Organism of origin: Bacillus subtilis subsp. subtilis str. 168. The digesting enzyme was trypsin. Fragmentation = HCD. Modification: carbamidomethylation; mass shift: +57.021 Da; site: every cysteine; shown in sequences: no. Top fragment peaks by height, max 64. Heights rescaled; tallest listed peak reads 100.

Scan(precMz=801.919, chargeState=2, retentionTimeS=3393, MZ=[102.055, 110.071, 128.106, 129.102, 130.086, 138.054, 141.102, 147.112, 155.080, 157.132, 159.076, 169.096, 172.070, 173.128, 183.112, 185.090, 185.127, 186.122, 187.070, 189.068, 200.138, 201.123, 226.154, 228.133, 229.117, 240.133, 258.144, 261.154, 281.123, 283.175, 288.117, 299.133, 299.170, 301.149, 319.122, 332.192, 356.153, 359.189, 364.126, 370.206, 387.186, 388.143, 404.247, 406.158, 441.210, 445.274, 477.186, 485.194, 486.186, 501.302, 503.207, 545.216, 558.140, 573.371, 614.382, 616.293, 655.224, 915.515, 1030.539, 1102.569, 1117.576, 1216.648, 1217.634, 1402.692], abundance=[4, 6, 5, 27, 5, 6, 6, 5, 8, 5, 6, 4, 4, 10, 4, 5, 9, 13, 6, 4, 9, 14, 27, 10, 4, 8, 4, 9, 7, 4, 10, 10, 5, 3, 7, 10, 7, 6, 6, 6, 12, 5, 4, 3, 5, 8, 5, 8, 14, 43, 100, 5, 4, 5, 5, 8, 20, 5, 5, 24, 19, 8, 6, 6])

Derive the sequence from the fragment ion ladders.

Precursor m/z 801.919, charge 2+, neutral mass 1601.823 Da.

y ions, from the C-terminus, starting at water plus a proton (19.018):
y1 147.112: +128.094 = K
y? 261.154: +114.042 = a mass that would fit N, or G + G
y? 332.192: +71.038 = A
y? 445.274: +113.082 = L/I
y? 573.371: +128.097 = K
y? 915.515: +342.144 = a gap that this step does not resolve
y? 1030.539: +115.024 = D
y? 1117.576: +87.037 = S
y? 1216.648: +99.072 = V
Taking the last y ion from MH+ leaves 386.18 = a gap that this step does not resolve

For the b series, read from the N-terminus and start from a proton (1.007):
b2 201.123: +200.116 = a mass that would fit L/I + S, or T + V
b3 258.144: +57.021 = G
b4 387.186: +129.042 = E

Sequence with mass gaps: {200.116}GEVSD{342.144}KLA{114.042}K. Read L as L or I.

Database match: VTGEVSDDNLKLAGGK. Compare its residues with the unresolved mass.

VT weighs 200.116, for the gap of 200.116.
DNL weighs 342.154, for the gap of 342.144.
GG weighs 114.043, for the gap of 114.042.
The peptide's calculated mass is 1601.826 Da.

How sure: 99%
Fragment assignments: y1-H2O 129.10 | y11 1117.58 | b2 201.12 | y2-H2O 186.12 | b4 387.19 | internal TGE 288.12 | a2 173.13 | y4 332.19 | y3 261.15 | b3-H2O 240.13 | y5 445.27 | y12 1216.65 | a4 359.19 | y14 1402.69 | internal LAGG 299.17 | y6 573.37 | y1 147.11 | y10 1030.54 | y9 915.52 | y1-NH3 130.09 | b2-H2O 183.11 | b3 258.14 | imm E 102.06